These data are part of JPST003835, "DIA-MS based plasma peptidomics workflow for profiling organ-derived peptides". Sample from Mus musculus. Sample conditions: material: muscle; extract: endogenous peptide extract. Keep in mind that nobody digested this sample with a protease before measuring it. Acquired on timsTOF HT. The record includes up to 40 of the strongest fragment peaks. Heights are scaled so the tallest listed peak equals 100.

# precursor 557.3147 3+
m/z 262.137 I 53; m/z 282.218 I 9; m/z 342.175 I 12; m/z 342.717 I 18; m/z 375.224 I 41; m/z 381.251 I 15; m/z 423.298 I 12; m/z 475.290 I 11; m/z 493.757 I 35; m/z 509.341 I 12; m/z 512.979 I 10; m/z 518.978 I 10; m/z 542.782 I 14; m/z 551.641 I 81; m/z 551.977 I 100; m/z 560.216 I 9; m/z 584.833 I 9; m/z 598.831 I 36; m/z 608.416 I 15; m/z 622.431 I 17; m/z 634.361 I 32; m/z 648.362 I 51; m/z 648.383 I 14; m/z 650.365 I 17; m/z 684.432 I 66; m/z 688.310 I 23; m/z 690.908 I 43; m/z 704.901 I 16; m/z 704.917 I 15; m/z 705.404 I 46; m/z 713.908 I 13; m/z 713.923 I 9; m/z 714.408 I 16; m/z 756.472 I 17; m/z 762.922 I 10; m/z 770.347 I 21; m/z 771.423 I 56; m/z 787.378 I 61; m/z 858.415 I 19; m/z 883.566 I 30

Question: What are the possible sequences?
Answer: KDMANQVKAPLVLKD
Conf.: 0.99

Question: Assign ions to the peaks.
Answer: 262.137 [y2], 375.224 [y3], 684.432 [y6], 342.717 [y6++], 883.566 [y8], 648.383 [y12++], 713.908 [y13++], 771.423 [y14++], 688.310 [b6], 787.378 [b7], 493.757 [b9++], 598.831 [b11++], 648.362 [b12++], 704.901 [b13++], 705.404 [y13-NH3++], 770.347 [b7-NH3], 551.641 [precursor-NH3+++], 342.175 [int. NQV], 381.251 [int. APLV], 423.298 [int. PLVL], 551.977 [precursor-NH3+++ isotope], 714.408 [y13++ isotope]

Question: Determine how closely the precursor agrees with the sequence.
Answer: The theoretical value, m/z 557.3150, yields a relative error of -0.6 ppm.

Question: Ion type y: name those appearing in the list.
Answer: y2, y3, y6, y8, y12, y13 and y14.

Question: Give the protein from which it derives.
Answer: Parkinson disease protein 7 homolog (Park7, Q99LX0), residues 175 to 189.

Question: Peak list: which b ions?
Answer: b6, b7, b9, b11, b12 and b13.